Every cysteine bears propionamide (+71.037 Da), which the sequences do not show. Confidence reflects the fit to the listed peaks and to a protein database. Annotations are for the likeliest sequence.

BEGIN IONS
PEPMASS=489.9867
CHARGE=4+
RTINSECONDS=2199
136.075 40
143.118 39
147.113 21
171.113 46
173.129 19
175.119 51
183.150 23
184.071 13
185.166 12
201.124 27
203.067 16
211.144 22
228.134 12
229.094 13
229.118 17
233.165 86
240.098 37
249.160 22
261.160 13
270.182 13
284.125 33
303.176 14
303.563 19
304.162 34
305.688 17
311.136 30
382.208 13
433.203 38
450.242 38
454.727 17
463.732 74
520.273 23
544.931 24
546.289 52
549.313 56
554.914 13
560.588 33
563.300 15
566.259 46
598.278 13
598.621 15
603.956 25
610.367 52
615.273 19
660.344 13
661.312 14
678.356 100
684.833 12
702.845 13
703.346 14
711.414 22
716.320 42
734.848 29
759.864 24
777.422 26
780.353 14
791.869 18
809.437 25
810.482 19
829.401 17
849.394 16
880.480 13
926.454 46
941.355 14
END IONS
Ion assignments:
* 175.119 = y1
* 233.165 = a2
* 261.160 = b2
* 304.162 = y2
* 433.203 = y3
* 546.289 = y4
* 566.259 = y13+++
* 603.956 = y14+++
* 661.312 = y10++
* 702.845 = y11-CH4SO++
* 703.346 = y11-CH4SO++ 13C
* 734.848 = y11++
* 759.864 = y12-CH4SO++
* 791.869 = y12++
Hits:
1. FLNNFDRDM[+15.9949]NKLEER, probability 0.99
PTMs: oxidation on M9
Formula: C83H129N25O28S
Theoretical neutral mass: 1955.9160 Da
Matched intensity: 26%
Observed mass: 1955.918 Da

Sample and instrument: The sample comes from Bos taurus. Conditions of this sample: strain: German Holstein; material: kidney cortex and medulla; medium: total mixed ration, 15% crude protein. The proteins underwent trypsin digestion. Note that the instrument was Q Exactive HF.